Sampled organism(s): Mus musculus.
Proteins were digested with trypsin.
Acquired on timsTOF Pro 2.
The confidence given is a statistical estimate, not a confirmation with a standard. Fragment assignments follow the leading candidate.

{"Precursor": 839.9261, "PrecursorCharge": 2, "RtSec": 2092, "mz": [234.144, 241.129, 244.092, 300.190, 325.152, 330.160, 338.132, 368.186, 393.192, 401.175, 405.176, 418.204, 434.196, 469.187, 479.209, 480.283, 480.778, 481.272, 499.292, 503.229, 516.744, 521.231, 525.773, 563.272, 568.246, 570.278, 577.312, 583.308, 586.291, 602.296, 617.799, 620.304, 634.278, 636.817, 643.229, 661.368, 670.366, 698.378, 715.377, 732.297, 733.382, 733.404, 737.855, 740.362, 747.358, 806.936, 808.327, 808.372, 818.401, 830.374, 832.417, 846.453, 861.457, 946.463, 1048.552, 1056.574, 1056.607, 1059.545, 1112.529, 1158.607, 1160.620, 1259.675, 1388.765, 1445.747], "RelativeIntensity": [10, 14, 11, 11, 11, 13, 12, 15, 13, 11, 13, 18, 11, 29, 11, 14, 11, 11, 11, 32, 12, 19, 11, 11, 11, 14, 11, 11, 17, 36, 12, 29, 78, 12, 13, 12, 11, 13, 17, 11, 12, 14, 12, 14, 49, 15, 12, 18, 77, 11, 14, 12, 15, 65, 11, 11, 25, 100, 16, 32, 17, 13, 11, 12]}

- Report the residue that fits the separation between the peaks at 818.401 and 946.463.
  The spacing comes out at 128.062. That corresponds to glutamine (Q), residue mass 128.059.

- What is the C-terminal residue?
  Arginine (R).

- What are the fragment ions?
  {"418.204": "y3", "634.278": "y5", "747.358": "y6", "818.401": "y7", "946.463": "y8", "1059.545": "y9", "1158.607": "y10", "1259.675": "y11", "521.231": "b6", "620.304": "b7", "733.382": "b8", "861.457": "b9", "401.175": "y3-NH3", "503.229": "b6-H2O", "602.296": "b7-H2O", "715.377": "b8-H2O", "244.092": "int DQ"}

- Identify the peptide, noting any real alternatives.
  {"SFGGATVLQALSEDQR": "very high, 99%"}

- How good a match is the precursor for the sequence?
  Theoretical m/z = 839.9234, thus error = +3.2 ppm.

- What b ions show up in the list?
  b6, b7, b8 and b9.